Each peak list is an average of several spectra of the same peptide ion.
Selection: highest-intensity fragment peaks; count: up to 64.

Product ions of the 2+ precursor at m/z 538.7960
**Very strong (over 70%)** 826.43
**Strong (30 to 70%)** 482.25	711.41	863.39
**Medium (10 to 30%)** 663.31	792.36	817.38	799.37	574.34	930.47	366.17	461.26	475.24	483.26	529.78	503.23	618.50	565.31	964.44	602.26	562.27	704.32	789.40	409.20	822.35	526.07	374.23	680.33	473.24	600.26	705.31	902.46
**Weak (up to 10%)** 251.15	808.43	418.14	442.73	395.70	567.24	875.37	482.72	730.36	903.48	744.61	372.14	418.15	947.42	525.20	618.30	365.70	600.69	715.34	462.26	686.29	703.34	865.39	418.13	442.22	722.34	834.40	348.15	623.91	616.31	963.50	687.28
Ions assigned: 251.15 b2 | 348.15 b3-H2O | 366.17 b3 | 374.23 y3 | 409.20 b7^2+ | 461.26 y4 | 473.24 y8-H2O^2+ | 475.24 a4 | 482.25 y8^2+ | 503.23 b4 | 529.78 parent-H2O^2+ | 574.34 y5 | 616.31 b5 | 703.34 b6 | 711.41 y6 | 789.40 a7 | 799.37 b7-H2O | 808.43 y7-H2O | 817.38 b7 | 826.43 y7 | 902.46 a8 | 903.48 a8 isotope | 930.47 b8 | 963.50 y8
Peptide matches:
* IHDHISNLK, 99%
Molecular formula: C47H77N15O14
Share of listed intensity explained: 53%
Cleavages seen: 8 of 8
Order not shown by the fragments: none

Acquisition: Source organism: Zea mays. Fragmentation method: CID.